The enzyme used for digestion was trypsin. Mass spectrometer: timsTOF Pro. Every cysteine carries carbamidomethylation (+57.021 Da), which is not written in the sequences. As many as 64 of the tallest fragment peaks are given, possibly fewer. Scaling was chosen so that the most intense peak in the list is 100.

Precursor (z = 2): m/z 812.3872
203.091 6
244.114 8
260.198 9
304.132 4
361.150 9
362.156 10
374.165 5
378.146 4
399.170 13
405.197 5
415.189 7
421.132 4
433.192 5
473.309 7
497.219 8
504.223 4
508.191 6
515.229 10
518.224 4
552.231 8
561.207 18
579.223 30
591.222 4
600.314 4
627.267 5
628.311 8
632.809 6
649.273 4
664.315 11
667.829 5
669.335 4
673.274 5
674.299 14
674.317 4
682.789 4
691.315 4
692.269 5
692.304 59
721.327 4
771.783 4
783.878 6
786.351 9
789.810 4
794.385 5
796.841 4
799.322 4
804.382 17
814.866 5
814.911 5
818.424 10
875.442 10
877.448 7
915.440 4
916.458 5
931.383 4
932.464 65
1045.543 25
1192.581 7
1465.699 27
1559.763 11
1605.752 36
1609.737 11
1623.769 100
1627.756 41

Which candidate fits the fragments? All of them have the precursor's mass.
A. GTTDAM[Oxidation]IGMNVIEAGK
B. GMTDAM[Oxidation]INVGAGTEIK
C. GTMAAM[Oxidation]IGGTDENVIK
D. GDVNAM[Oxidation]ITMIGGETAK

Candidate C: GTMAAM[Oxidation]IGGTDENVIK. Matches (b and y ions) = 2 for A, 3 for B, 13 for C and 1 for D.

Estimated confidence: very high
What each peak is:
ion	m/z
y2	260.20
TMA internal	304.13
b4	361.15
y4	473.31
b6-H2O	561.21
b6	579.22
b7-CH4SO	628.31
a7	664.32
y13^2	667.83
b7-H2O	674.30
b7	692.30
y15^2	783.88
y7	818.42
y8	875.44
y9-NH3	915.44
y9	932.46
y10	1045.54
y11	1192.58
y14	1465.70
p	1623.77